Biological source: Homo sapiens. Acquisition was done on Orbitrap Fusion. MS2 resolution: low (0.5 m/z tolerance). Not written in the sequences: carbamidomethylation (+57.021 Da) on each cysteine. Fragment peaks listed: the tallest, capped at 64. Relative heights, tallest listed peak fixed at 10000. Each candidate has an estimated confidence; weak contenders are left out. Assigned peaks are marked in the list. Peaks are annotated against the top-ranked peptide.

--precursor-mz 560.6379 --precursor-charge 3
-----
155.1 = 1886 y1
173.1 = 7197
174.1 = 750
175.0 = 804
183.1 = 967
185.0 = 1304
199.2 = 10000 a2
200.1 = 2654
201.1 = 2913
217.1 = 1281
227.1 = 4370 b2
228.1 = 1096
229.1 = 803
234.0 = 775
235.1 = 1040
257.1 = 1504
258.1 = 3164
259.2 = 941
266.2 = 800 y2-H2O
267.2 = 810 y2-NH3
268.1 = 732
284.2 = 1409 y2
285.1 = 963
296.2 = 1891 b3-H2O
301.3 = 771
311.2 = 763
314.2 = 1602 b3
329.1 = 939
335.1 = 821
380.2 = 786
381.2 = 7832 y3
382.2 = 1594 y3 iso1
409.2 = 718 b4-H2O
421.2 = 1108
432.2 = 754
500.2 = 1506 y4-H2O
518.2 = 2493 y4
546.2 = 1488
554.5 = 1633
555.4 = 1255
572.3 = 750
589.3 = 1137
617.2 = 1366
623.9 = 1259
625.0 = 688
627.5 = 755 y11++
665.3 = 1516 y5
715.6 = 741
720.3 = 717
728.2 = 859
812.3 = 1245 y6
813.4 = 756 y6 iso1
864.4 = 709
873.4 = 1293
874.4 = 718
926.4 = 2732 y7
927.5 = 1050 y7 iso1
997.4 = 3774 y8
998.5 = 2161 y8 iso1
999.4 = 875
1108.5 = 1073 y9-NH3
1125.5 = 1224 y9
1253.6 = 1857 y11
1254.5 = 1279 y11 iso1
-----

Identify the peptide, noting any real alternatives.
LLSLGAQANFFHPEK(+8), probability 0.99

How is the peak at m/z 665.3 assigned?
The peak at m/z 665.3 is y5: the last 5 residues (FHPEK), charge 1+.

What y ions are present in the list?
y1, y2, y3, y4, y5, y6, y7, y8, y9 and y11.

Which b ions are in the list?
b2 and b3.

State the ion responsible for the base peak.
m/z 199.2 is a2: the first 2 residues (LL), charge 1+, minus CO.